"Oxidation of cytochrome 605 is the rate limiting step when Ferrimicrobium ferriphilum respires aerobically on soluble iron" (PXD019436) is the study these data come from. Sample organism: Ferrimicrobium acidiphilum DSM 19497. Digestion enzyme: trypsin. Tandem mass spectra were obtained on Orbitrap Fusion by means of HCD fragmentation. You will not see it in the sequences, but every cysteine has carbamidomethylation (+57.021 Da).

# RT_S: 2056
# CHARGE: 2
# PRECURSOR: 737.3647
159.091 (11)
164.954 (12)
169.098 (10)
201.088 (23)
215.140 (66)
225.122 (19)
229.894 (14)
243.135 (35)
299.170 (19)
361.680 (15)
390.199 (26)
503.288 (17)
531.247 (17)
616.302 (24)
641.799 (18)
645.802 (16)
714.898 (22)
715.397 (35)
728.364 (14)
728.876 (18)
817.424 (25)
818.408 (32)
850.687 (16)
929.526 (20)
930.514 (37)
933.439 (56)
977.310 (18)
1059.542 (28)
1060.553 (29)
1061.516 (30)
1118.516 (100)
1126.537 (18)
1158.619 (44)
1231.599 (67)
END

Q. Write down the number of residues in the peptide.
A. It has 12 residues.

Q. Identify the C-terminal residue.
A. Lysine, i.e. K.

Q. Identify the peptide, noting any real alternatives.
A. {"EILGQDWELDQK": "99%"}

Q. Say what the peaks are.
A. imm W = 159.091, a2 = 215.140, b2-H2O = 225.122, b2 = 243.135, internal LGQ = 299.170, y3 = 390.199, y4 = 503.288, y8^2+ = 531.247, y10^2+ = 616.302, p-H2O^2+ = 728.364, y6 = 818.408, y7 = 933.439, y9 = 1118.516, y10 = 1231.599